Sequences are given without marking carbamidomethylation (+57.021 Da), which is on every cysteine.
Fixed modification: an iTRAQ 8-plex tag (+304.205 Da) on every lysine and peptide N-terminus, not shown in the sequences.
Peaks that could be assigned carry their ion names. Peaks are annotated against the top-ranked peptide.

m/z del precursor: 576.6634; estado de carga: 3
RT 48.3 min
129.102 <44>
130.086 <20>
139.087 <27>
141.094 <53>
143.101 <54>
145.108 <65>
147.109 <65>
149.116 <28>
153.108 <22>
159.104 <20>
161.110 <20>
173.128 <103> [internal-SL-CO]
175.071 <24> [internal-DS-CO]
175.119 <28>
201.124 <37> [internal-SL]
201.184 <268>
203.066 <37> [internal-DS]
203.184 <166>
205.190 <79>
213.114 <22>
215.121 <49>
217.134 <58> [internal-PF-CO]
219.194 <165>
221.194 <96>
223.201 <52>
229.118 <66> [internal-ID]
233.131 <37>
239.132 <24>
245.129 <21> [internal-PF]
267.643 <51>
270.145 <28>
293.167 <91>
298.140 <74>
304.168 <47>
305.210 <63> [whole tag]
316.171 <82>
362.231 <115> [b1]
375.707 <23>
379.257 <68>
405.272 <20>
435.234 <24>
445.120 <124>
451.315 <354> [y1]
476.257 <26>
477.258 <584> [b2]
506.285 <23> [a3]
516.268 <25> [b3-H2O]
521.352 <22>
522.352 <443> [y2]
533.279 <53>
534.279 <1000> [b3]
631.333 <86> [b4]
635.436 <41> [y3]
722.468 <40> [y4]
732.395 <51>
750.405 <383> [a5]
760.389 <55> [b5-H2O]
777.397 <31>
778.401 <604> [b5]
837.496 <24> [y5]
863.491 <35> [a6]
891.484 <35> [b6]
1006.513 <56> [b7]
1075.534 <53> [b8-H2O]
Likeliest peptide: GDGPFIDSLAK
Certainty: very high, 99%
Elemental formula: C64[13C]14H126N18[15N]2O23; Precursor error: -1.8 ppm; Neutral mass: 1726.968 Da; Residues whose order the peaks leave open: none

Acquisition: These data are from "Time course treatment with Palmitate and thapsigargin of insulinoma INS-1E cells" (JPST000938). The sample was sourced from Rattus rattus. Conditions of this sample: material: INS-1E insulinoma cells; strain: INS-1E. The protease here was trypsin. The peptide ions were fragmented by HCD; the mass spectrometer was LTQ Orbitrap Velos.